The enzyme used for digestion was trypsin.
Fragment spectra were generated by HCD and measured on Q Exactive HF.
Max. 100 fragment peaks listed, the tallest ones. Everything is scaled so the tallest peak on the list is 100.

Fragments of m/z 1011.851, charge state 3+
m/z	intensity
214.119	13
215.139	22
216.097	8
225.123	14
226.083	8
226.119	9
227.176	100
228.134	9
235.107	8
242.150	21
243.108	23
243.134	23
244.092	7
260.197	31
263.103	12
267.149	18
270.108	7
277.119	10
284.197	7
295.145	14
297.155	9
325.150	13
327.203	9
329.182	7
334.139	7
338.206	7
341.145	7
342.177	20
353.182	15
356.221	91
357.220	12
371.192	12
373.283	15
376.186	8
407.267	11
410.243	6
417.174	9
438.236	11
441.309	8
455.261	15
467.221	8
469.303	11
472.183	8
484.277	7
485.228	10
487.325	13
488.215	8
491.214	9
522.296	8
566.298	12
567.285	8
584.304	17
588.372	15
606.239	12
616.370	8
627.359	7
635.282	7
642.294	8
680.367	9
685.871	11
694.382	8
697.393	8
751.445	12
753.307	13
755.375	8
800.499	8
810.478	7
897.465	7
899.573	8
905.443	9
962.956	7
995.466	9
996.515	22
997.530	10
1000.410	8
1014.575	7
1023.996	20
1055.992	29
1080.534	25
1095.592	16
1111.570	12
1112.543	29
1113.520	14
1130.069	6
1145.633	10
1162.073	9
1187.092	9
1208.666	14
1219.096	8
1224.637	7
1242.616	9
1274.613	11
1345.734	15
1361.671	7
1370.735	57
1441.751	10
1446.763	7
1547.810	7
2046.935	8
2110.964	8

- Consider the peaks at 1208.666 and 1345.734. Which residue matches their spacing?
  The interval measures 137.068 and matches histidine (H), residue mass 137.059.

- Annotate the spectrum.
  y2 +LK (260.197), y3 +L (373.283), y4 +N (487.325), y5 +T (588.372), y6 +Y (751.445), y8 +NM (996.515), y9 +V (1095.592), y10 +L (1208.666), y11 +H (1345.734), y12 +T (1446.763), y13 +T (1547.810), y15++ +M[Oxidation]D (905.443), y16++ +D (962.956), y18 +GE (2110.964), y18++ (1055.992), y19++ +L (1112.543), y20++ +V (1162.073), y21++ +N (1219.096), b2 +LI (227.176), b3 +E (356.221), b4 +I (469.303), b7 +QNV (810.478), b11 (1224.637), y18-CH4SO++ (1023.996), y19-CH4SO++ (1080.534), y20-CH4SO++ (1130.069), y21-CH4SO++ (1187.092), y22-NH3++ (1274.613), b3-H2O (338.206), b6-NH3 (694.382), a4 (441.309), internal NVL (327.203), internal TNL (329.182), internal QNV (342.177), internal EIQ-H2O (353.182), internal EIQ (371.192), internal IQNV (455.261), internal IEIQ (484.277)

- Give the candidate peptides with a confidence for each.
  LIEIQNVLGEDM[Oxidation]DTTHLVNMYTNLLK (0.99)

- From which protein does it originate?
  Probable serine/threonine-protein phosphatase PP2A regulatory subunit (paa-1, Q09543, Caenorhabditis elegans), residues 269 to 294.

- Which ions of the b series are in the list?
  b2, b3, b4, b7 and b11.

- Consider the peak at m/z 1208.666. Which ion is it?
  That's y10 at m/z 1208.666, in other words the last 10 residues (LVNMYTNLLK), charge 1+.

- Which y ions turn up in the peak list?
  y2, y3, y4, y5, y6, y8, y9, y10, y11, y12, y13, y15, y16, y18, y19, y20 and y21.